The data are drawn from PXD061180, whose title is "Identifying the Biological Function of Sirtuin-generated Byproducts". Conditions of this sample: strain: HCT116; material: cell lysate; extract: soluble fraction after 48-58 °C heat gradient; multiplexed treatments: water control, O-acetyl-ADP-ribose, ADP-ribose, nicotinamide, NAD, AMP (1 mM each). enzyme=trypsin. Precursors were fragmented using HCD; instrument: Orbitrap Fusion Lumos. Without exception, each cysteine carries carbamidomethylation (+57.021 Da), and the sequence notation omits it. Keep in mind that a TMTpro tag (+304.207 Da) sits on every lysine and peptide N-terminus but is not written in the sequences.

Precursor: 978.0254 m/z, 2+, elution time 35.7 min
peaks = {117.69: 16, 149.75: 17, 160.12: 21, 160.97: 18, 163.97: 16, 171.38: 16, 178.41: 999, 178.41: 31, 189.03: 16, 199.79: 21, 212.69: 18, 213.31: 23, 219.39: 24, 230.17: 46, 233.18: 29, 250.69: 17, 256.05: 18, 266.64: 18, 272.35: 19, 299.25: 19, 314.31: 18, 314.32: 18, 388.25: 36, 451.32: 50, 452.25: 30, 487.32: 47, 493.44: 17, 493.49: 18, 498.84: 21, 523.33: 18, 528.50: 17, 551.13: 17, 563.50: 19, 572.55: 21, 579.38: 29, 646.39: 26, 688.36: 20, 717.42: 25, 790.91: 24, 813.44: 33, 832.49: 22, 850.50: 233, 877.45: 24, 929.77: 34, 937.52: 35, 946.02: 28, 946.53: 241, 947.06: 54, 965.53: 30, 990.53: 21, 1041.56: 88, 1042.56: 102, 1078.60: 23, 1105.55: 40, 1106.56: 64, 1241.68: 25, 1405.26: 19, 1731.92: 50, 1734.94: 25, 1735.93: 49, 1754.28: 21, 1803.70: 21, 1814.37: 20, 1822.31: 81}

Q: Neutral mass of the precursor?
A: Applying (m/z − 1.00728) × 2 yields 1954.036 Da.

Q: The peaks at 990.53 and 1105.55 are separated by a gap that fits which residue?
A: For a gap of 115.02, the match is aspartate (D), with residue mass 115.03.

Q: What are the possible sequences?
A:
#1 M(+15.99)VYYLDPSSQK 99%

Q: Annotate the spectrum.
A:
ion	m/z
y(1)	451.32
b(1)	452.25
b(2)-CH4SO	487.32
a(2)	523.33
y(2)	579.38
b(4)-CH4SO	813.44
y(5)-H2O	832.49
y(5)	850.50
b(4)	877.45
precursor-CH4SO 2+	946.02
y(6)	965.53
b(5)	990.53
b(6)-CH4SO	1041.56
b(6)-CH4SO isotope	1042.56
y(7)	1078.60
b(6)	1105.55
y(8)	1241.68

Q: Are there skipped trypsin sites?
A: None were missed.

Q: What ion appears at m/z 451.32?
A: The ion y(1) accounts for m/z 451.32: the last residue (K), charge 1+.

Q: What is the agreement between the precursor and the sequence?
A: Error in ppm: -0.2 (calculated m/z 978.0256).

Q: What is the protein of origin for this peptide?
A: N-alpha-acetyltransferase 15, NatA auxiliary subunit (NAA15, Q9BXJ9), residues 771 to 781.